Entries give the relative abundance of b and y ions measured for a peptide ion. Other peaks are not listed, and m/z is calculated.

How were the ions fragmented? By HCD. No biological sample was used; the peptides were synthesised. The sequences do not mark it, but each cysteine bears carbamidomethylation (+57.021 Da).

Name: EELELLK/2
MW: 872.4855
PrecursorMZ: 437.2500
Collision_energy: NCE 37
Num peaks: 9
147.113 999 y1
259.092 80 b2
260.197 799 y2
308.207 10 y5^2
372.177 100 b3
373.281 470 y3
502.324 440 y4
615.408 300 y5
744.450 30 y6

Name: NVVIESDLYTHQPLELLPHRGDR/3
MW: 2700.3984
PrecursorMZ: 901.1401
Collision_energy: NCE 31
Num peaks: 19
175.119 678 y1
214.119 999 b2
313.187 678 b3
651.867 178 y11^2
715.897 71 y12^2
757.373 71 b7
784.426 214 y13^2
834.950 178 y14^2
916.482 285 y15^2
963.548 71 y8
973.024 321 y16^2
1030.537 178 y17^2
1031.546 143 b18^2
1033.520 71 b9
1074.053 357 y18^2
1138.575 571 y19^2
1195.117 678 y20^2
1244.651 500 y21^2
1271.627 71 b11

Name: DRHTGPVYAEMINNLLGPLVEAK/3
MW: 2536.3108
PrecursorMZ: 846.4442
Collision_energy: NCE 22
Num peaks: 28
147.113 28 y1
218.150 139 y2
347.193 250 y3
446.261 55 y4
463.728 28 b8^2
499.246 55 b9^2
563.767 222 b10^2
629.288 333 b11^2
656.398 222 y6
685.830 333 b12^2
713.419 860 y7
742.851 250 b13^2
799.873 361 b14^2
826.503 638 y8
856.415 999 b15^2
912.957 860 b16^2
926.448 28 b8
939.587 111 y9
941.467 250 b17^2
1046.536 55 b19^2
1053.630 139 y10
1096.070 250 b20^2
1126.528 28 b10
1160.591 139 b21^2
1167.673 250 y11
1257.568 28 b11
1280.757 55 y12
1370.652 28 b12

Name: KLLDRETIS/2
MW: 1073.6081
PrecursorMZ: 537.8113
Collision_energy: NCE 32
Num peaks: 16
106.050 80 y1
219.134 40 y2
242.186 60 b2
355.270 40 b3
378.224 20 b6^2
428.748 170 b7^2
470.297 20 b4
485.290 270 b8^2
605.325 100 y5
626.398 20 b5
720.352 220 y6
755.441 30 b6
833.436 999 y7
856.489 140 b7
946.520 819 y8
969.573 40 b8

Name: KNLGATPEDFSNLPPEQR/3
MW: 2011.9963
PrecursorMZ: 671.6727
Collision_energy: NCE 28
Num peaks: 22
175.119 20 y1
265.140 10 y4^2
303.178 50 y2
313.666 360 y5^2
370.208 20 y6^2
484.288 60 b5
529.273 150 y4
537.267 20 b10^2
580.783 30 b11^2
585.336 120 b6
626.326 999 y5
637.804 40 b12^2
694.346 100 b13^2
739.410 70 y6
811.431 30 b8
853.453 60 y7
926.458 100 b9
940.485 40 y8
1073.526 30 b10
1160.558 30 b11
1274.601 70 b12
1387.685 50 b13

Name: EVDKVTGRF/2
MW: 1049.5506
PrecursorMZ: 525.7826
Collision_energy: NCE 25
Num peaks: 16
166.086 40 y1
229.118 140 b2
322.187 10 y2
344.145 70 b3
354.214 290 y6^2
379.209 180 y3
411.727 719 y7^2
443.243 370 b8^2
461.261 260 y8^2
472.240 100 b4
480.257 999 y4
571.309 230 b5
579.325 999 y5
672.356 50 b6
707.420 250 y6
822.447 539 y7

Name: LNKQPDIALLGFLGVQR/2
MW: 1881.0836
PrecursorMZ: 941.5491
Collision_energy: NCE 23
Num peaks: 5
356.229 200 b3
484.288 999 b4
776.441 200 y7
827.986 400 y15^2
1398.810 999 y13

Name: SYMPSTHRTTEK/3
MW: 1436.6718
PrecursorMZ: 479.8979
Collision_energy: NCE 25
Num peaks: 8
147.113 20 y1
251.103 320 b2
382.143 30 b3
479.196 50 b4
528.775 999 y9^2
594.296 889 y10^2
675.827 60 y11^2
959.490 10 y8

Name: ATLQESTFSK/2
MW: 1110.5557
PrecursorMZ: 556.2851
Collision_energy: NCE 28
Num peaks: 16
147.113 70 y1
173.092 320 b2
234.145 150 y2
286.176 20 b3
381.213 110 y3
413.701 120 y7^2
414.235 30 b4
470.243 340 y8^2
482.261 100 y4
520.767 60 y9^2
543.277 30 b5
569.293 370 y5
698.336 999 y6
826.394 979 y7
939.478 689 y8
1040.526 50 y9